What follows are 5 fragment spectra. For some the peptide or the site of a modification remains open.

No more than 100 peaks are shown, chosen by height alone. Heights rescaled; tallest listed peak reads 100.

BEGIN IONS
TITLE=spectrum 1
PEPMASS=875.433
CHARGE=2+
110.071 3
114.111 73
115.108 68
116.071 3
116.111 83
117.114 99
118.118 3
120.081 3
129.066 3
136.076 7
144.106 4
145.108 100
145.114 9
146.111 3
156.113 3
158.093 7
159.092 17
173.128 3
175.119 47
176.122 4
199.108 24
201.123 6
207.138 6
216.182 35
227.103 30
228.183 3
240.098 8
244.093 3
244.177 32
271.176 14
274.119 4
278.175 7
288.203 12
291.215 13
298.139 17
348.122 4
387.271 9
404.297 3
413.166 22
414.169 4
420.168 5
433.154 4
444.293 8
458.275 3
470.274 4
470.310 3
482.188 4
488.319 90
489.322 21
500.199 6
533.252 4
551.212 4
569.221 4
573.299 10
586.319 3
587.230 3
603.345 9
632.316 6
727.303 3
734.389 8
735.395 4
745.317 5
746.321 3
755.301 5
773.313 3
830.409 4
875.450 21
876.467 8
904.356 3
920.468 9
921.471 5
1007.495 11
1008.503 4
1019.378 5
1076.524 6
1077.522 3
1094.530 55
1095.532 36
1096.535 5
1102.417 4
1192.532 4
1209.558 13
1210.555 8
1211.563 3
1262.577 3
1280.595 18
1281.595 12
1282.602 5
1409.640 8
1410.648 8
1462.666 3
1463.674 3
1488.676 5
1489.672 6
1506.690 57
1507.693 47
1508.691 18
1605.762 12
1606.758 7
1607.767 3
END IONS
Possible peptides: not identified

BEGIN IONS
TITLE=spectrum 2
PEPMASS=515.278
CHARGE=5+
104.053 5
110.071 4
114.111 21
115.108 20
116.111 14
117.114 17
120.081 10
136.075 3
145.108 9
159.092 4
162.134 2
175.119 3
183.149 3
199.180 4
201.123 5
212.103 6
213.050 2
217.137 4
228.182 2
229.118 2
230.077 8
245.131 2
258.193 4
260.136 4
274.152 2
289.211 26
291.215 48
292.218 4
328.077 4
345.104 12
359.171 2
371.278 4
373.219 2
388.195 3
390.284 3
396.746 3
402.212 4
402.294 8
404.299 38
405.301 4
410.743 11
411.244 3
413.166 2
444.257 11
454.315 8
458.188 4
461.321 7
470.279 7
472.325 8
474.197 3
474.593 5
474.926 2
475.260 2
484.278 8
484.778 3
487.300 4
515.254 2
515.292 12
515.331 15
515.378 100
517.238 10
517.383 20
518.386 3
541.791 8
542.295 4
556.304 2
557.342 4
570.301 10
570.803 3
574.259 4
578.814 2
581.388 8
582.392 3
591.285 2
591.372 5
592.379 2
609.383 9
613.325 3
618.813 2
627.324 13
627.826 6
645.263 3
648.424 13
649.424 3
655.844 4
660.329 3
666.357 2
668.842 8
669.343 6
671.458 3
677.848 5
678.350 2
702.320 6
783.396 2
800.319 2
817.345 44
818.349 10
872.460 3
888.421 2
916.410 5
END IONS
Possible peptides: no confident match

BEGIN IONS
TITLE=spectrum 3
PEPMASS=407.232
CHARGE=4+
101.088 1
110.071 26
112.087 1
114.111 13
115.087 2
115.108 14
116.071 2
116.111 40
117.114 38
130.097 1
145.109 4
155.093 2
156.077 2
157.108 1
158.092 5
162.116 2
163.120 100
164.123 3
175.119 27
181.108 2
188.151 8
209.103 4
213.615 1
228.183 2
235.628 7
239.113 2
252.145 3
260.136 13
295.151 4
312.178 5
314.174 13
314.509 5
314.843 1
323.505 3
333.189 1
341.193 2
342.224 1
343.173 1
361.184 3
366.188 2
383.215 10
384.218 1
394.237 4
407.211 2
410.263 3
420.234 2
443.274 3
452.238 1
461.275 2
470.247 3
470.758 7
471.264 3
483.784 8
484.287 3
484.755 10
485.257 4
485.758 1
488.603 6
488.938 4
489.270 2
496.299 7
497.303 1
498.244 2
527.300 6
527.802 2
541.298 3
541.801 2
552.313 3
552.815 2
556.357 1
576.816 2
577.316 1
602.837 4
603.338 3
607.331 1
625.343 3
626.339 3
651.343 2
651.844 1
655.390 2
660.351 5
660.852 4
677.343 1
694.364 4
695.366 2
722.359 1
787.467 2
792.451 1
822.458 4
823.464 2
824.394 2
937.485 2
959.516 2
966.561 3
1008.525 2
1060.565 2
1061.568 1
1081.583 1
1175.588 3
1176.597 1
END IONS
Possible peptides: unassigned

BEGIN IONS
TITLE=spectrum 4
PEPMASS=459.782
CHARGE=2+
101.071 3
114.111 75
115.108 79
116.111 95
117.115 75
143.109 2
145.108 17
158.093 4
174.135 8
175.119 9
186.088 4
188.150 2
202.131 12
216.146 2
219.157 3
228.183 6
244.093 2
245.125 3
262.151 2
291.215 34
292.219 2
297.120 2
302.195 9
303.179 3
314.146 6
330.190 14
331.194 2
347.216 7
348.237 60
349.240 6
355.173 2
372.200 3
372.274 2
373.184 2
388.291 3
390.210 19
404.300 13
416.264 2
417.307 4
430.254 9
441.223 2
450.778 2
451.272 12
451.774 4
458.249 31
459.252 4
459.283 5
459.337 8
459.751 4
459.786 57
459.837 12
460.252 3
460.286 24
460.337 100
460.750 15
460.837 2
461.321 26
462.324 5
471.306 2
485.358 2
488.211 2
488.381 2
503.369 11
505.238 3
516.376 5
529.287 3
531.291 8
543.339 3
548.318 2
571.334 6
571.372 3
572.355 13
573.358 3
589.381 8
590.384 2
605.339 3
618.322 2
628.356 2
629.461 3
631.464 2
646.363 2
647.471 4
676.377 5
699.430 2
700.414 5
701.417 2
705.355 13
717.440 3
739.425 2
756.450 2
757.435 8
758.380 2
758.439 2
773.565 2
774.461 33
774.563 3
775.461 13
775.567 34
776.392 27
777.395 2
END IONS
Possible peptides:
* [iTRAQ4plex]-AGVQAGK[iTRAQ4plex]	0.50
Peak labels:
* 116.111 = tag reporter
* 115.108 = tag reporter
* 117.115 = tag reporter
* 114.111 = tag reporter
* 348.237 = y2
* 459.786 = parent++
* 291.215 = y1
* 460.286 = parent++ isotope
* 145.108 = intact tag
* 451.272 = parent-NH3++
* 349.240 = y2 isotope
* 571.334 = b5
* 451.774 = parent-NH3++ isotope
* 543.339 = a5
* 101.071 = Imm-Q
* 450.778 = parent-H2O++
* 292.219 = y1 isotope
* 628.356 = b6
* 216.146 = b1
* 188.150 = a1

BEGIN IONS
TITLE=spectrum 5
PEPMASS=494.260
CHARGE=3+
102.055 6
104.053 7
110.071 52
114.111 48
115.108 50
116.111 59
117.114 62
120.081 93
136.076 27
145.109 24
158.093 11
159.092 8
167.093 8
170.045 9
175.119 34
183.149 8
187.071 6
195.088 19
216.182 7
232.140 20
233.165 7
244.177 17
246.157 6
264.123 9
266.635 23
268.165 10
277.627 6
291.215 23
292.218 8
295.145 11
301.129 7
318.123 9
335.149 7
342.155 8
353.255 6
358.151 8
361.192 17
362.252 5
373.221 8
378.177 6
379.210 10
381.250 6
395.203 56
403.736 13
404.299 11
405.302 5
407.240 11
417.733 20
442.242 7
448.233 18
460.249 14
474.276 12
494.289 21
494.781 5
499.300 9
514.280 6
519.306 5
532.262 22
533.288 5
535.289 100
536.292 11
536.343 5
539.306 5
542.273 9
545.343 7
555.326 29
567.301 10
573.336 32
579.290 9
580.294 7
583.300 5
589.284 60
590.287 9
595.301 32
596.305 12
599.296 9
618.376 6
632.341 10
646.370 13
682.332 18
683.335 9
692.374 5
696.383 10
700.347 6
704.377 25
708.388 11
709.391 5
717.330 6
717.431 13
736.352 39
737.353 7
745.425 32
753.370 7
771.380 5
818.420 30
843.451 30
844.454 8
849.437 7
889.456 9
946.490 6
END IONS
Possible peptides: no reliable match

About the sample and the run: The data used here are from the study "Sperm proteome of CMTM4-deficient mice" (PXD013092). The biological material was derived from Mus musculus. Digestion of the proteins employed trypsin. MS used: Q Exactive.